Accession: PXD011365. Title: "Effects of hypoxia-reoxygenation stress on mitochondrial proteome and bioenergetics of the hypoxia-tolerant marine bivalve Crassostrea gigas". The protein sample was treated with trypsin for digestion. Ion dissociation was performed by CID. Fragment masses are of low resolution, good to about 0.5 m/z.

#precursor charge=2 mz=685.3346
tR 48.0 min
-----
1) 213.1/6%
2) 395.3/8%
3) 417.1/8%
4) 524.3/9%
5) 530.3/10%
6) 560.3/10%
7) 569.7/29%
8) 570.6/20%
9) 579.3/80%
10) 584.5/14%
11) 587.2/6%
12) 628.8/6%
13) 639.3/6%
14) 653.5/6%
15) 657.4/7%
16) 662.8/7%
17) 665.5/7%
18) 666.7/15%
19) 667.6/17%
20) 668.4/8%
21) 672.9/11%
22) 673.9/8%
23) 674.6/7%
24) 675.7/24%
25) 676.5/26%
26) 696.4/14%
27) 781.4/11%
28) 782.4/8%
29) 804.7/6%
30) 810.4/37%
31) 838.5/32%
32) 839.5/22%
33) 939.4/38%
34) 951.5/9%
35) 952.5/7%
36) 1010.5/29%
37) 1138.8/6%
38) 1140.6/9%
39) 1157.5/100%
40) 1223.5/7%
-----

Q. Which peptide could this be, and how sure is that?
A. IVFAENGDETFK, 99%

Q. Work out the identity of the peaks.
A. 395.3 y(3), 524.3 y(4), 639.3 y(5), 696.4 y(6), 810.4 y(7), 939.4 y(8), 1010.5 y(9), 1157.5 y(10), 579.3 y(10)++, 628.8 y(11)++, 213.1 b(2), 560.3 b(5), 1223.5 b(11), 1140.6 y(10)-NH3, 657.4 b(6)-NH3, 676.5 prec-H2O++

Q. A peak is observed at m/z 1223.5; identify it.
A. m/z 1223.5 is due to b(11), that is, the first 11 residues (IVFAENGDETF), charge 1+.

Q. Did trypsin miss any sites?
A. Zero.